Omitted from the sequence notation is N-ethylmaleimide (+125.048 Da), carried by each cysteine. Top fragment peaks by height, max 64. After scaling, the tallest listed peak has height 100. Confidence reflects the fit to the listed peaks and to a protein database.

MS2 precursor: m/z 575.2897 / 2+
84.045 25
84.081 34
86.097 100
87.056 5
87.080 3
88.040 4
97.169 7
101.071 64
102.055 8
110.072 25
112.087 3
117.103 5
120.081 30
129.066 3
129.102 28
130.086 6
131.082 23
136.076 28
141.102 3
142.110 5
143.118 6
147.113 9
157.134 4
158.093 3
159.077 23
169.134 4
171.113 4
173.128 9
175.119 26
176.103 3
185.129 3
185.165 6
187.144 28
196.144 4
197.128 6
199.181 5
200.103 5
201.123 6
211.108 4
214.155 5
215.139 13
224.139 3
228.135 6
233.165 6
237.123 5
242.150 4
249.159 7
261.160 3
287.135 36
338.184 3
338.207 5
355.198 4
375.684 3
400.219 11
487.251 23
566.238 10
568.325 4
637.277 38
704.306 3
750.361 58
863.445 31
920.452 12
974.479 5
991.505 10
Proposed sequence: SAQILACYR (high)
PTMs: only the fixed ones
Calculated monoisotopic mass: 1148.5648 Da
Precursor mass error: +0.0 ppm
Matched intensity: 60%
Organism: Drosophila melanogaster
Precursor neutral mass: 1148.565 Da
Residues whose order the peaks leave open: S1-A2
Assignments: {"y1 +R": 175.119, "y2 +Y": 338.184, "y3 +C": 566.238, "y4 +A": 637.277, "y5 +L": 750.361, "y5++": 375.684, "y6 +I": 863.445, "y7 +Q": 991.505, "b2 +SA": 159.077, "b3 +Q": 287.135, "b4 +I": 400.219, "y1-NH3": 158.093, "y7-NH3": 974.479, "a2": 131.082, "int LA-CO": 157.134, "int LA": 185.129, "int AQ": 200.103, "int QI-CO": 214.155, "int QI": 242.150, "Q-NH3 immonium": 84.045, "L/I immonium": 86.097, "Q immonium": 101.071, "R-NH3 immonium": 112.087, "Y immonium": 136.076}

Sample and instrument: Organism: Drosophila melanogaster. Conditions of this sample: strain: S2R+; material: cells; genotype: control knockdown (lacZ dsRNA). The digest was prepared with trypsin. Precursors were fragmented using HCD; instrument: Q Exactive Plus.